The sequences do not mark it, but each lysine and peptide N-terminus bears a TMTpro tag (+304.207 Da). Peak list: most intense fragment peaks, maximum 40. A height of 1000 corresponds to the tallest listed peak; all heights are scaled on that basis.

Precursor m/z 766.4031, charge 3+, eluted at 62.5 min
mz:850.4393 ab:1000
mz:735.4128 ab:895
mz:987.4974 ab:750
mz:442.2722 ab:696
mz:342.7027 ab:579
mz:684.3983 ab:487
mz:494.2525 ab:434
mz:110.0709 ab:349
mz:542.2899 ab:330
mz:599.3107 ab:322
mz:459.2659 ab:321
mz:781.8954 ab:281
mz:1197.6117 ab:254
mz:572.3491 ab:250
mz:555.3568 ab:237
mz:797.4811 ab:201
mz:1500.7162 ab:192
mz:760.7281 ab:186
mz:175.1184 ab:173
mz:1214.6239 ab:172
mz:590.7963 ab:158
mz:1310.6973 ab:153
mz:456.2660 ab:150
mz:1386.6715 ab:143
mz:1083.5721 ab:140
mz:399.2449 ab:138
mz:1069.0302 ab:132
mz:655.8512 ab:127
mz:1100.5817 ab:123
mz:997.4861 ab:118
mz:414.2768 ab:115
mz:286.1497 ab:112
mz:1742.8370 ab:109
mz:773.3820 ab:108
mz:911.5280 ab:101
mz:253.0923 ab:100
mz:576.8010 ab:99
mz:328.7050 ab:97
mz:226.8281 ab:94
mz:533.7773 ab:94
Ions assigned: y1 at 175.1184; y4 at 459.2659; y5 at 572.3491; y6 at 735.4128; y7 at 850.4393; y8 at 987.4974; y8++ at 494.2525; y9 at 1100.5817; y10 at 1214.6239; y12 at 1386.6715; y13 at 1500.7162; y15 at 1742.8370; b1 at 442.2722; b2 at 555.3568; b3 at 684.3983; b3++ at 342.7027; b4 at 797.4811; b4++ at 399.2449; b5 at 911.5280; b5++ at 456.2660; b7 at 1083.5721; b7++ at 542.2899; b8 at 1197.6117; b8++ at 599.3107; b9 at 1310.6973; b9++ at 655.8512; b11++ at 781.8954; y2-NH3 at 286.1497; b7-NH3++ at 533.7773; b8-NH3++ at 590.7963; b11-NH3++ at 773.3820; a1 at 414.2768; p-NH3+++ at 760.7281; internal HD at 253.0923; imm. H at 110.0709
First choice: HIEINGDNLHDYLGVQR (confidence 0.99)
PTMs: only the fixed ones; Calculated monoisotopic mass: 2296.1885 Da; Bond coverage: 13 of 16; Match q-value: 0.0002; Measured neutral mass: 2296.187 Da

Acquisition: Digestion of the proteins employed trypsin. Instrument used: Orbitrap Fusion Lumos.